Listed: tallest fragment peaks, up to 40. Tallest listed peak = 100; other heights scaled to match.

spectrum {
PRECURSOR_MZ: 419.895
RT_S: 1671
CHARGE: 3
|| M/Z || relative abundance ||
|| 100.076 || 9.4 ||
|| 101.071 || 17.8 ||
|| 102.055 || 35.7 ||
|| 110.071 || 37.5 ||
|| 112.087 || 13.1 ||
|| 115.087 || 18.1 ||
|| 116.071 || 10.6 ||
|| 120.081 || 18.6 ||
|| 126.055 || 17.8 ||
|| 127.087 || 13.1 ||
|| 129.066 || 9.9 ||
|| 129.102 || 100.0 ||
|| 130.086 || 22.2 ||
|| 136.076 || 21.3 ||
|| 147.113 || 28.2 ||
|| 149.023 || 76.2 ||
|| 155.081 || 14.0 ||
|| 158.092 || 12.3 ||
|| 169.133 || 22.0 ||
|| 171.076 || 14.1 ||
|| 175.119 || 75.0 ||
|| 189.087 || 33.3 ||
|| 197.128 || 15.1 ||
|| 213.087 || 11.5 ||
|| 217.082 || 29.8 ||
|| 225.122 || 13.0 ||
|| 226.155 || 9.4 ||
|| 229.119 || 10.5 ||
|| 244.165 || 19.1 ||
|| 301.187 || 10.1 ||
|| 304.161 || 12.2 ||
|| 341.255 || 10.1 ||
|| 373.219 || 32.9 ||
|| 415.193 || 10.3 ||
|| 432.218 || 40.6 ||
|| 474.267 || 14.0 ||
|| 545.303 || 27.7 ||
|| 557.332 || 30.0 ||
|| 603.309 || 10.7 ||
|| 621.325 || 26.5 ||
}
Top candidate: KVLDEQIQER (confidence 0.90)
Modified residues: none | Calculated monoisotopic mass: 1256.6725 Da | Matched intensity: 27% | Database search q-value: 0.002 | Observed mass: 1256.663 Da | Stretches of unproven order: K1-L3, D4-Q6
Fragment assignments:
m/z 175.119: y1
m/z 432.218: y3
m/z 102.055: imm E
m/z 545.303: y4
m/z 101.071: imm Q
m/z 112.087: imm R-NH3
m/z 158.092: y1-NH3
m/z 304.161: y2
m/z 415.193: y3-NH3
m/z 341.255: b3

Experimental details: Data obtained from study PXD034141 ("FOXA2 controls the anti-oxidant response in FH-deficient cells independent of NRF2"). Sampled organism(s): Mus musculus. Sample conditions: strain: Fh1-/- clone 1 cell line; material: cells; genotype: Fh1 knockout; time: 48 hours culture; extract: RIME immunoprecipitation, on-bead tryptic digest. Protease for the digest: trypsin. The peptide ions were fragmented by HCD; the mass spectrometer was Q Exactive HF.